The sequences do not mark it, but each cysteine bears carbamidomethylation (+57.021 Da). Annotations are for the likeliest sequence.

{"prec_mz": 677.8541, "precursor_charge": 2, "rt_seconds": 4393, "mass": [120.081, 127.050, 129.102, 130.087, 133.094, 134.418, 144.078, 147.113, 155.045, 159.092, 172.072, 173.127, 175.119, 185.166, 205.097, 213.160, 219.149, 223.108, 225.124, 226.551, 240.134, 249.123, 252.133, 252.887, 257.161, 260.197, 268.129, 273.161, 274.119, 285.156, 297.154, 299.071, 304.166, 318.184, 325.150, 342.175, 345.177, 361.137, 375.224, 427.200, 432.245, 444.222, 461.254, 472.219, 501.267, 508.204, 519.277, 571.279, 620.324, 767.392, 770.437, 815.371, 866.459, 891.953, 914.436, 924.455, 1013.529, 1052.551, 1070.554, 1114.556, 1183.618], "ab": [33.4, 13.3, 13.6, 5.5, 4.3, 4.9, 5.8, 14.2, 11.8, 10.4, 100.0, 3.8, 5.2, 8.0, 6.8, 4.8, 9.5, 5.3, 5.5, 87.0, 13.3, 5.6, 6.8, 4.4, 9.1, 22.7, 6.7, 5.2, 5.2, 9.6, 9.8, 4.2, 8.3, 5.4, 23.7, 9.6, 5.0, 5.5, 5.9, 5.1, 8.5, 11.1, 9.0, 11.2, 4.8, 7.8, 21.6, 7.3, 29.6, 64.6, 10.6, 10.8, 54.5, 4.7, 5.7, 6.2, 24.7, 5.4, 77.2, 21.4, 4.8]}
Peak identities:
| m/z | ion |
|---|---|
| 147.113 | y1 |
| 260.197 | y2 |
| 375.224 | y3 |
| 432.245 | y4 |
| 519.277 | y5 |
| 620.324 | y6 |
| 767.392 | y7 |
| 866.459 | y8 |
| 1013.529 | y9 |
| 1070.554 | y10 |
| 172.072 | b2 |
| 285.156 | b3 |
| 342.175 | b4 |
| 129.102 | y1-H2O |
| 130.087 | y1-NH3 |
| 501.267 | y5-H2O |
| 1052.551 | y10-H2O |
| 155.045 | b2-NH3 |
| 268.129 | b3-NH3 |
| 325.150 | b4-NH3 |
| 472.219 | b5-NH3 |
| 144.078 | a2 |
| 257.161 | a3 |
| 205.097 | internal GF |
| 249.123 | internal FT |
| 304.166 | internal GFV |
| 318.184 | internal IGF |
| 361.137 | internal TSGD |
| 120.081 | imm F |
Ranking: {"GNIGFVFTSGDLK": "almost certain, 99%"}
PTMs: none
Theoretical neutral mass: 1353.6929 Da
Error: +0.6 ppm
Matched intensity: 65%
Residues whose order the peaks leave open: G1-N2

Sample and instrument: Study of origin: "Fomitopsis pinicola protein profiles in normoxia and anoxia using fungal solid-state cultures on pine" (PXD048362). The sample was prepared from Fomitopsis pinicola. The protease used was trypsin. Run on Orbitrap Exploris 480.